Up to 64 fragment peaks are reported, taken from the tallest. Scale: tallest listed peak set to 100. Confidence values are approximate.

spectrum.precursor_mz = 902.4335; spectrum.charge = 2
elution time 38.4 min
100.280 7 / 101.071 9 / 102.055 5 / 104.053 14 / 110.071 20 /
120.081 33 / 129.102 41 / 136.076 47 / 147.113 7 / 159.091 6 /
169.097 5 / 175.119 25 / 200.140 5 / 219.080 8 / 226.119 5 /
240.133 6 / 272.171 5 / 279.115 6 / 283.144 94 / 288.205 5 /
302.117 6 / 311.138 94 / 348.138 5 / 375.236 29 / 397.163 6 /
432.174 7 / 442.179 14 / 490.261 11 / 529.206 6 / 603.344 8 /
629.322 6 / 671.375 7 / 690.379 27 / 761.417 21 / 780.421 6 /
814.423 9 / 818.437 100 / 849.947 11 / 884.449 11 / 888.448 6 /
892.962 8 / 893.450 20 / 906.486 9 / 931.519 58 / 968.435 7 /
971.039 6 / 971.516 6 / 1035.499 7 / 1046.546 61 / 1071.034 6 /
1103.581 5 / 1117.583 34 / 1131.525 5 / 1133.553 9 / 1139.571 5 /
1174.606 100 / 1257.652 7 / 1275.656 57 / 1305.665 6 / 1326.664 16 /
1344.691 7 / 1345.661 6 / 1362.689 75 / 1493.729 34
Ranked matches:
* YFMSTGADLGASLDSLR, 99%
PTMs: none | Chemical formula: C78H122N20O27S | Theoretical neutral mass: 1802.8509 Da | Precursor mass error: +0.9 ppm | Share of listed intensity explained: 76% | Bond coverage: 15 of 16 | From protein: Outer membrane autotransporter barrel domain protein (Amuc_1283, B2URM3) | Species: Akkermansia muciniphila | Neutral mass: 1802.852 Da
Labelled peaks: {"1174.606": "y12", "818.437": "y8", "283.144": "a2", "311.138": "b2", "1362.689": "y14", "1046.546": "y10", "931.519": "y9", "1275.656": "y13", "136.076": "immonium Y", "1493.729": "y15", "1117.583": "y11", "120.081": "immonium F", "375.236": "y3", "690.379": "y6", "175.119": "y1", "761.417": "y7", "442.179": "b3", "104.053": "immonium M", "490.261": "y4", "219.080": "int. MS", "603.344": "y5", "1344.691": "y14-H2O", "1257.652": "y13-H2O", "529.206": "b4", "629.322": "y13-H2O++", "279.115": "int. FM", "1345.661": "y14-NH3", "288.205": "y2"}

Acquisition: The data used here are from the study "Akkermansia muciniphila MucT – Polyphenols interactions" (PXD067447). The sample was prepared from Akkermansia muciniphila ATCC BAA-835. The sample: strain: MucT (ATCC BAA-835); material: cells; medium: basal medium; treatment: vehicle control; time: 21 h. The protease here was trypsin. Instrument: Orbitrap Exploris 480; fragmentation: HCD.